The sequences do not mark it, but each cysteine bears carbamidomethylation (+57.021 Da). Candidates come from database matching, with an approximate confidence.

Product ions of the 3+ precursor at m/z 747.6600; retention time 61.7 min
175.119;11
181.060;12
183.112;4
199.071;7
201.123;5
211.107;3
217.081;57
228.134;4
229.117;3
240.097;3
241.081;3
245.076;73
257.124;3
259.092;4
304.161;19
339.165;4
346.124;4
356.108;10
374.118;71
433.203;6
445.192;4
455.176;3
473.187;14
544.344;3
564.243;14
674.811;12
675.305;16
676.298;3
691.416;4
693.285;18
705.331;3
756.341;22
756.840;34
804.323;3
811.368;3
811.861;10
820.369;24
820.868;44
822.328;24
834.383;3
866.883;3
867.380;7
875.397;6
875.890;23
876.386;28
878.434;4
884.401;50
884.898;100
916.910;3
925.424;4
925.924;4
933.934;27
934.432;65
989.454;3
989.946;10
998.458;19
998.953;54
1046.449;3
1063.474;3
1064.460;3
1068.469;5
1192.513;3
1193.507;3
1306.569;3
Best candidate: DEEVQQYREQLEEMEER with an M+1 precursor - less likely; or DEEVQQ(+0.98)YREQLEEMEER - less likely; or DEEVQ(+0.98)QYREQLEEMEER - less likely; or DEEVQQYREQ(+0.98)LEEMEER - less likely
Taxon: Homo sapiens; Neutral mass: 2239.958 Da (M+1 peak)
Marked peaks under the best match:
m/z 884.898: y13(2+) 13C
m/z 245.076: b2
m/z 374.118: b3
m/z 934.432: y14(2+) 13C
m/z 217.081: a2
m/z 998.953: y15(2+) 13C
m/z 884.401: y13(2+)
m/z 820.868: y12(2+) 13C
m/z 756.840: y11(2+) 13C
m/z 876.386: y13-NH3(2+) 13C
m/z 933.934: y14(2+)
m/z 820.369: y12(2+)
m/z 822.328: y6
m/z 875.890: y13-NH3(2+)
m/z 756.341: y11(2+)
m/z 304.161: y2
m/z 998.458: y15(2+)
m/z 693.285: y5
m/z 564.243: y4
m/z 473.187: b4
m/z 674.811: y10(2+)
m/z 175.119: y1
m/z 989.946: y15-NH3(2+)
m/z 811.861: y12-NH3(2+)
m/z 356.108: b3-H2O
m/z 433.203: y3
m/z 875.397: y13-H2O(2+)
m/z 201.123: EV-CO internal
m/z 925.924: y14-NH3(2+) 13C
m/z 445.192: a4
m/z 228.134: VQ internal
m/z 346.124: a3
m/z 259.092: EE internal
m/z 925.424: y14-NH3(2+)
m/z 257.124: QQ internal
m/z 1193.507: y9 13C
m/z 989.454: y15-H2O(2+)
m/z 241.081: EE-H2O internal
m/z 811.368: y12-H2O(2+)
m/z 229.117: EV internal
m/z 455.176: b4-H2O
m/z 211.107: EV-H2O internal
m/z 1192.513: y9
m/z 1063.474: y8
m/z 1046.449: y8-NH3
m/z 804.323: y6-H2O

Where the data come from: Source species: Homo sapiens. Enzyme used for proteolysis: trypsin. Fragmentation was done with HCD.